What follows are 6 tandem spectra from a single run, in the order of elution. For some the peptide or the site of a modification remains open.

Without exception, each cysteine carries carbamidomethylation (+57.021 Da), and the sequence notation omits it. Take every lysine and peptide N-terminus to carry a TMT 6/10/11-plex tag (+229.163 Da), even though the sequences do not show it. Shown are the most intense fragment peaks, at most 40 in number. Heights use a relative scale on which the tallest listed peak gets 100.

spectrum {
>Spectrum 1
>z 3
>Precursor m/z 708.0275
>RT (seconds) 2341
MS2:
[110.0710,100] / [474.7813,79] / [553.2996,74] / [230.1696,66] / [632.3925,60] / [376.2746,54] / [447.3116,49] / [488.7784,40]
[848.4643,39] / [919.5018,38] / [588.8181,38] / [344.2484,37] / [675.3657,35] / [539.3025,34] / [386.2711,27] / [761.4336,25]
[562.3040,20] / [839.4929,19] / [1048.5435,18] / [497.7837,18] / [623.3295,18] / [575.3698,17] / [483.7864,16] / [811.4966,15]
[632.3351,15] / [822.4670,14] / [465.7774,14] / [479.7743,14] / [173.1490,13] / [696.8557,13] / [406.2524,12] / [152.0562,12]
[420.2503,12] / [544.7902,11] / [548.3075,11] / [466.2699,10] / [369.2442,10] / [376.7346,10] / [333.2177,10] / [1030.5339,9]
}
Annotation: 376.2746 = y1, 447.3116 = y2, 575.3698 = y3, 632.3925 = y4, 761.4336 = y5, 848.4643 = y6, 919.5018 = y7, 1048.5435 = y8, 386.2711 = b1, 1030.5339 = y8-H2O, 333.2177 = b4-H3PO4²⁺, 376.7346 = b5-H3PO4²⁺, 839.4929 = b6-H3PO4, 420.2503 = b6-H3PO4²⁺, 488.7784 = b7-H3PO4²⁺, 553.2996 = b8-H3PO4²⁺, 588.8181 = b9-H3PO4²⁺, 632.3351 = b10-H3PO4²⁺, 696.8557 = b11-H3PO4²⁺, 675.3657 = p-H3PO4³⁺, 110.0710 = immonium H, 230.1696 = tag ion
Putative peptide: RPLS(ph)SSHEASEGQAK
P(correct): 85%
Next best: RPLSS(ph)SHEASEGQAK, probability 10%
Positional isomers that this scan does not fully resolve.

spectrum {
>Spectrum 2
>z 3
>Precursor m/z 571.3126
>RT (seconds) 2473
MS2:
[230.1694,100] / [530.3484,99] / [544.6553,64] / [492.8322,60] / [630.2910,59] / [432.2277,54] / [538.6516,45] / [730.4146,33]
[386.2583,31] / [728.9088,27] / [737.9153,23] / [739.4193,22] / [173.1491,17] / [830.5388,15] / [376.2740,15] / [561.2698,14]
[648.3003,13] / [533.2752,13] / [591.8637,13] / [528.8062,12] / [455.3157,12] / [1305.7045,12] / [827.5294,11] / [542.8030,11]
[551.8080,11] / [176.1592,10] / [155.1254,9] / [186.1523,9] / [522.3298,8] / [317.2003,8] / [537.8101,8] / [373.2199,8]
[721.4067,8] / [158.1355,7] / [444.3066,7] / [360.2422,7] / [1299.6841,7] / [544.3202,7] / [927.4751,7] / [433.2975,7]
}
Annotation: 376.2740 = y1, 433.2975 = y2, 530.3484 = y3, 444.3066 = y4²⁺, 492.8322 = y5²⁺, 317.2003 = b1, 432.2277 = b2, 561.2698 = b3, 591.8637 = y7-H3PO4²⁺, 630.2910 = b4-H3PO4, 542.8030 = b6-H3PO4²⁺, 533.2752 = a3, 538.6516 = p-H3PO4³⁺, 455.3157 = internal PK, 230.1694 = tag ion
Putative peptide: SDES(ph)PKPGK
P(correct): 99%

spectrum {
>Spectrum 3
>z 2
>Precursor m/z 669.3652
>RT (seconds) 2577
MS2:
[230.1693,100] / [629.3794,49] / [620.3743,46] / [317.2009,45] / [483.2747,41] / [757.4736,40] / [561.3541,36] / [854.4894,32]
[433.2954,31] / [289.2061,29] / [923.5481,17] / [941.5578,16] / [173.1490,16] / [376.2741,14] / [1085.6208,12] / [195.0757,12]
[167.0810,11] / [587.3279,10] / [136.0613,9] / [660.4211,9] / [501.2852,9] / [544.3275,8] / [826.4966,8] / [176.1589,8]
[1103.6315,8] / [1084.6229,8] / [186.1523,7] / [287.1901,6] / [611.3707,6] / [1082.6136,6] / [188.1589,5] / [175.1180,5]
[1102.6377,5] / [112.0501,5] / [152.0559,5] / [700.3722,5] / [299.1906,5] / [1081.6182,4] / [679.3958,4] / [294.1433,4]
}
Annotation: 376.2741 = y1, 433.2954 = y2, 561.3541 = y3, 660.4211 = y4, 757.4736 = y5, 317.2009 = b1, 544.3275 = y3-NH3, 826.4966 = y6-H3PO4, 923.5481 = y7-H3PO4, 483.2747 = b3-H3PO4, 679.3958 = b5-H3PO4, 289.2061 = a1, 620.3743 = p-H3PO4²⁺, 230.1693 = tag ion
Putative peptide: SPS(ph)PVQGK
P(correct): 95%

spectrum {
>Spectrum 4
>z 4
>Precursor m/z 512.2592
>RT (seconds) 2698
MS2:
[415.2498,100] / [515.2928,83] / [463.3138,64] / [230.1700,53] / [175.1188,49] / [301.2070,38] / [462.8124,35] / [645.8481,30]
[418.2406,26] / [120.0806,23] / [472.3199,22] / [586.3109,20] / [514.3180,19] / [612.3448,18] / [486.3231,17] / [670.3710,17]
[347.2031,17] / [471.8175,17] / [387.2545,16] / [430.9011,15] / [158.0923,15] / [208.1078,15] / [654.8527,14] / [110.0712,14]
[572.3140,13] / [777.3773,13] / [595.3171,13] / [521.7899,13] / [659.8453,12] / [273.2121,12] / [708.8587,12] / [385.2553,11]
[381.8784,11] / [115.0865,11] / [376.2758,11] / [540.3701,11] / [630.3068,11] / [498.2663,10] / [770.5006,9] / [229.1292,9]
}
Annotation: 175.1188 = y1, 347.2031 = y3, 418.2406 = y4, 515.2928 = y5, 612.3448 = y6, 301.2070 = b1, 415.2498 = b2, 514.3180 = b3, 158.0923 = y1-NH3, 229.1292 = y2-NH3, 498.2663 = y5-NH3, 595.3171 = y6-NH3, 670.3710 = b5-H3PO4, 273.2121 = a1, 387.2545 = a2, 486.3231 = a3, 110.0712 = immonium H, 120.0806 = immonium F, 230.1700 = tag ion
Putative peptide: ANVSS(ph)PHREFPPATAR
P(correct): 75%
Next best: ANVS(ph)SPHREFPPATAR, probability 25%
Positional isomers that this scan does not fully resolve.

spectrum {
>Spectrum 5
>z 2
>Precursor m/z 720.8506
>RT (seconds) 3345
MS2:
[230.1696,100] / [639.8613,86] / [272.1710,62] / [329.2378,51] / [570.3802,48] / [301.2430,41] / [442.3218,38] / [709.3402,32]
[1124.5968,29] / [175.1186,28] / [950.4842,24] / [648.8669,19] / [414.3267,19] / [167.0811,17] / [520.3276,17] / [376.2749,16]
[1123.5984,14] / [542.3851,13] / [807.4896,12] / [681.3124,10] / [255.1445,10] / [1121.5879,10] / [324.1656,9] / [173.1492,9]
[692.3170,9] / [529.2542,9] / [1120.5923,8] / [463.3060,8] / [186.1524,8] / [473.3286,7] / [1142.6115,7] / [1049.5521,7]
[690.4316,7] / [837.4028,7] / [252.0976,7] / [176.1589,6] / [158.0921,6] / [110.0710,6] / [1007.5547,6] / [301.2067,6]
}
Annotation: 175.1186 = y1, 272.1710 = y2, 329.2378 = b1, 442.3218 = b2, 570.3802 = b3, 158.0921 = y1-NH3, 255.1445 = y2-NH3, 529.2542 = y5-H3PO4, 807.4896 = b6-CH4SO, 301.2430 = a1, 414.3267 = a2, 542.3851 = a3, 230.1696 = tag ion
Putative peptide: VIQPM(ox)GMS(ph)PR
P(correct): 95%

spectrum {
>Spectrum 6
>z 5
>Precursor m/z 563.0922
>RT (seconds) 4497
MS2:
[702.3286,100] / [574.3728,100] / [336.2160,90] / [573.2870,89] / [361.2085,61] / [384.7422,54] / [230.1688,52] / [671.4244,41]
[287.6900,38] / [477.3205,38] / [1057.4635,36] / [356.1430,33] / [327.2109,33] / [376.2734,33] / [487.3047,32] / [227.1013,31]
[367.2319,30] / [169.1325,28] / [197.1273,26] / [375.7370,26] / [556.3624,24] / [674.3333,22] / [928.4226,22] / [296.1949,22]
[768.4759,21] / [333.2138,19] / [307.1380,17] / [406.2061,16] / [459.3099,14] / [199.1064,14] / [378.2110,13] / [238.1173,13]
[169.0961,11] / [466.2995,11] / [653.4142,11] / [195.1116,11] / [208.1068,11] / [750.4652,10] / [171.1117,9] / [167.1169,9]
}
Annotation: 376.2734 = y1, 477.3205 = y2, 574.3728 = y3, 287.6900 = y3²⁺, 671.4244 = y4, 336.2160 = y4²⁺, 768.4759 = y5, 384.7422 = y5²⁺, 361.2085 = b1, 573.2870 = b3, 702.3286 = b4, 928.4226 = b6, 1057.4635 = b7, 459.3099 = y2-H2O, 556.3624 = y3-H2O, 653.4142 = y4-H2O, 327.2109 = y4-H2O²⁺, 750.4652 = y5-H2O, 375.7370 = y5-H2O²⁺, 333.2138 = a1, 674.3333 = a4, 167.1169 = internal PP-CO, 169.0961 = internal PA, 169.1325 = internal PV-CO, 171.1117 = internal VA, 195.1116 = internal PP, 197.1273 = internal PV, 199.1064 = internal PT, 227.1013 = internal EP, 296.1949 = internal PVV, 356.1430 = internal EPE, 367.2319 = internal PVVA, 466.2995 = internal PVVAV, 230.1688 = tag ion
Putative peptide: MPDEPEEPVVAVSS(ph)PAVPPPTK
P(correct): 70%
Next best: MPDEPEEPVVAVS(ph)SPAVPPPTK, probability 20%
Positional isomers that this scan does not fully resolve.

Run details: Taxon: Homo sapiens. Cell lysates digested, labelled with tandem mass tags, phosphopeptides enriched by immobilized metal affinity chromatography (stepwise elution fractions); LC-MS/MS on a Q Exactive with MS2-based TMT quantitation. Cleavage enzyme: trypsin. The spectra were recorded on Q Exactive.